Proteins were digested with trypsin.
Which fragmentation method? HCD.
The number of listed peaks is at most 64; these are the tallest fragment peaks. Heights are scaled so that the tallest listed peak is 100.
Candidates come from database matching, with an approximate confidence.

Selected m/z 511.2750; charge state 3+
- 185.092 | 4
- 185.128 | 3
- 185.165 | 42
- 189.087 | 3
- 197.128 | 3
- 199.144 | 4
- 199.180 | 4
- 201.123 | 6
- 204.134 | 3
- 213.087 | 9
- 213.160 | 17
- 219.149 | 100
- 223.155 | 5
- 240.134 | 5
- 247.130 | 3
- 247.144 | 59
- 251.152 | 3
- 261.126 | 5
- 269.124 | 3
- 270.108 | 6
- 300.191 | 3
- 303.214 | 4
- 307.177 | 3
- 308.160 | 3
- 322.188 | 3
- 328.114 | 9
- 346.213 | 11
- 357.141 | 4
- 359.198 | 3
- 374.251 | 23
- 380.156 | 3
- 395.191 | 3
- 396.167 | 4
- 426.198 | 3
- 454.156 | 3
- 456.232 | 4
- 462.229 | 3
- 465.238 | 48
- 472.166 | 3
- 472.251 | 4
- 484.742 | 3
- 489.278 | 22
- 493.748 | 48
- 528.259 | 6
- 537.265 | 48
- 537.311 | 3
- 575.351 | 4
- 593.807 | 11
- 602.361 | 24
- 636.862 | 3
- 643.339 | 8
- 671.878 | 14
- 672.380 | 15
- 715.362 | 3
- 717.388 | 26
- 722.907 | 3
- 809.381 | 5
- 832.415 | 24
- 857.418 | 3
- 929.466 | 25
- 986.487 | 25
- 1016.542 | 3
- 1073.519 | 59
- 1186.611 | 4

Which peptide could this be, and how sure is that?
FVVLSGPDDLDAKR 0.99

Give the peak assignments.
y2 303.214
y3 374.251
y4 489.278
y5 602.361
y6 717.388
y6 2+ 359.198
y7 832.415
y8 929.466
y8 2+ 465.238
y9 986.487
y9 2+ 493.748
y10 1073.519
y10 2+ 537.265
y11 1186.611
y11 2+ 593.807
y12 2+ 643.339
b2 247.144
b3 346.213
y4-NH3 472.251
y8-H2O 2+ 456.232
y9-H2O 2+ 484.742
y10-H2O 2+ 528.259
a2 219.149
internal PD-CO 185.092
internal VL-CO 185.165
internal VV 199.144
internal LS 201.123
internal PD 213.087
internal VL 213.160
internal GPD 270.108
internal VLS 300.191
internal PDD 328.114
internal SGPD 357.141

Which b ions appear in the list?
b2 and b3.